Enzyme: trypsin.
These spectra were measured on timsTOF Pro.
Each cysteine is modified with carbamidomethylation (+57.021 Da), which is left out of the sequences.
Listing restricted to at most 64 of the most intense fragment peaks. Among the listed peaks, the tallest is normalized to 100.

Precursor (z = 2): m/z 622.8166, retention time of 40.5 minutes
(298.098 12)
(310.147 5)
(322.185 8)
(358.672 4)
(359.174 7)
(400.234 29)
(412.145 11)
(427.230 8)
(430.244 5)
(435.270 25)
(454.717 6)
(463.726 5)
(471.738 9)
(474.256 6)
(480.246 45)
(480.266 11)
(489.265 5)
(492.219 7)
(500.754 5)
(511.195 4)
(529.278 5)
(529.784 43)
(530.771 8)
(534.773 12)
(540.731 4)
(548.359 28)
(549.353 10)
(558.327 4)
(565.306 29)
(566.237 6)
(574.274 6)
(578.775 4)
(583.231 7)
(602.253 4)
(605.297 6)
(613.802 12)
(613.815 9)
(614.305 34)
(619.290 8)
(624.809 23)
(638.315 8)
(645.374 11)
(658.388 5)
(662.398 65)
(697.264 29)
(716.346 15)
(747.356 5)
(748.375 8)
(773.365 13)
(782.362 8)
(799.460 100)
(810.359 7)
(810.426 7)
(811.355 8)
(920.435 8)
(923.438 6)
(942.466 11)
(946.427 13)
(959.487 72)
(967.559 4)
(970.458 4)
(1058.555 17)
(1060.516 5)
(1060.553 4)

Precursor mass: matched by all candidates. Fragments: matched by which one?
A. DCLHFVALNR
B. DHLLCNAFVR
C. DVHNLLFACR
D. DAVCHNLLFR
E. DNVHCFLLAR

Chosen: D (DAVCHNLLFR).

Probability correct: 99%
Ion assignments:
- 298.098: internal CH
- 322.185: y2+
- 400.234: y6++
- 435.270: y3+
- 471.738: y7-NH3++
- 480.246: y7++
- 529.784: y8++
- 548.359: y4+
- 565.306: y9++
- 583.231: b5+
- 613.815: p-H2O++
- 614.305: p-NH3++
- 645.374: y5-NH3+
- 662.398: y5+
- 697.264: b6+
- 782.362: a7+
- 799.460: y6+
- 810.359: b7+
- 923.438: b8+
- 942.466: y7-NH3+
- 959.487: y7+
- 1058.555: y8+
Probable second peptide in the scan: QPVFGPPESMR, 2+, precursor 622.81. Ions: b5+ 529.278, y5+ 619.290, y7+ 773.365, y8+ 920.435